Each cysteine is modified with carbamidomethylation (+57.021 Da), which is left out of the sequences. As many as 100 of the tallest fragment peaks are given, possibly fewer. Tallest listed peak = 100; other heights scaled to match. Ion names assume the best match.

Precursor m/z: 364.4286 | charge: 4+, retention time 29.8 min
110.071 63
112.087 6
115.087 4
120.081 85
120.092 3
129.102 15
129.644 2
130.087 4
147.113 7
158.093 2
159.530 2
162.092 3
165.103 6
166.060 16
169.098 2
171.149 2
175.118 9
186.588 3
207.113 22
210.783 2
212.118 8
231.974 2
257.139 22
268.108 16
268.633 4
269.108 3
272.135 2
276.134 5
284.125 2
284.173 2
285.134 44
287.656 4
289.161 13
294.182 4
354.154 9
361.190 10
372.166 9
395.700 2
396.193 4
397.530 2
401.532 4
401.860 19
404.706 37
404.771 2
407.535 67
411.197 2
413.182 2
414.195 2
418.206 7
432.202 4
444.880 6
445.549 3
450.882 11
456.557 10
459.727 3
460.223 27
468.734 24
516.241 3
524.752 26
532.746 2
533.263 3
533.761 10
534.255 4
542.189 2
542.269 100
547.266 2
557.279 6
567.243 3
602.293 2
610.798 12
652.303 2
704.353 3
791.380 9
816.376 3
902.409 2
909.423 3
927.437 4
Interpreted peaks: [(110.071, "imm H"), (112.087, "imm R-NH3"), (120.081, "imm F"), (158.093, "y1-NH3"), (175.118, "y1"), (186.588, "b3(2+)"), (207.113, "a2"), (257.139, "int FH-CO"), (272.135, "y2-NH3"), (276.134, "int FQ"), (285.134, "int FH"), (287.656, "y4(2+)"), (289.161, "y2"), (354.154, "b3-H2O"), (361.190, "y5(2+)"), (372.166, "b3"), (395.700, "y6-H2O(2+)"), (396.193, "y6-NH3(2+)"), (404.706, "y6(2+)"), (407.535, "y9(3+)"), (418.206, "y3"), (432.202, "int FHF"), (456.557, "y10(3+)"), (459.727, "y7-H2O(2+)"), (460.223, "y7-NH3(2+)"), (468.734, "y7(2+)"), (533.263, "y8-H2O(2+)"), (533.761, "y8-NH3(2+)"), (542.269, "y8(2+)"), (557.279, "y4-NH3"), (610.798, "y9(2+)"), (791.380, "y6-NH3")]
Possible identities:
1) SFHFQSFRENR [confident, 99%]
PTMs: none; Formula: C65H91N21O18; Mass error: +0.1 ppm; Intensity explained: 74%; Cleavages seen: 10 of 10

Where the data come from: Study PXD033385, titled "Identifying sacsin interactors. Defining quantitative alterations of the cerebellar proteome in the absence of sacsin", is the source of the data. The study covers Homo sapiens and Mus musculus. Sample details: strain: C57BL/6; material: cerebellum; genotype: wild type; extract: whole tissue lysate (8 M urea); method: Orbitrap Exploris 480. Proteins were digested with trypsin. Fragmentation type: HCD.